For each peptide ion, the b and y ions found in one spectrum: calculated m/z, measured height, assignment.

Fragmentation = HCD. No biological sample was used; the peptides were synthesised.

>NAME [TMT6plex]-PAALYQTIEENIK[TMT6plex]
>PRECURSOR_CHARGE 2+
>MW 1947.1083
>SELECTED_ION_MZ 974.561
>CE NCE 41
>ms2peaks
376.276 74 <y1>
398.260 64 <b2>
469.297 100 <b3>
489.360 22 <y2>
582.381 75 <b4>
603.403 23 <y3>
732.445 17 <y4>
745.445 31 <b5>
861.488 15 <y5>
873.503 23 <b6>
974.551 34 <b7>
1075.620 8 <y7>
1087.635 5 <b8>
1216.677 8 <b9>

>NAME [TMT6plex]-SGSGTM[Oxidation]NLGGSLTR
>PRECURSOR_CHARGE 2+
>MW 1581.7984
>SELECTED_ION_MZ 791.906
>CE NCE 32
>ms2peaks
175.119 100 <y1>
276.167 15 <y2>
317.202 68 <b1>
374.224 30 <b2>
389.251 11 <y3>
461.256 39 <b3>
476.283 7 <y4>
518.277 18 <b4>
533.304 12 <y5>
590.326 40 <y6>
619.325 32 <b5>
703.410 22 <y7>
766.360 15 <b6>
817.453 27 <y8>
880.403 24 <b7>
964.488 5 <y9>
993.487 20 <b8>
1050.509 9 <b9>
1065.536 3 <y10>
1107.530 7 <b10>
1122.557 7 <y11>
1194.562 11 <b11>
1209.589 6 <y12>
1266.611 15 <y13>
1307.646 7 <b12>
1408.694 10 <b13>

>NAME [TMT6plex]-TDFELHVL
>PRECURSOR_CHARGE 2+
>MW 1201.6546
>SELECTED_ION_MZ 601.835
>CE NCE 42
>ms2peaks
231.170 3 <y2>
331.218 5 <b1>
368.229 4 <y3>
446.245 29 <b2>
486.753 3 <b6^2>
593.313 19 <b3>
722.356 100 <b4>
835.440 40 <b5>

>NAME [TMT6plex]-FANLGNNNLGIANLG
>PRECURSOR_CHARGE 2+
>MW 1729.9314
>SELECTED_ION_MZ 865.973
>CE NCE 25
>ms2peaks
189.123 17 <y2>
303.166 27 <y3>
562.319 20 <b3>
675.403 27 <b4>
960.510 30 <b7>
1074.553 83 <b8>
1187.637 100 <b9>
1244.658 73 <b10>
1357.743 73 <b11>
1428.780 50 <b12>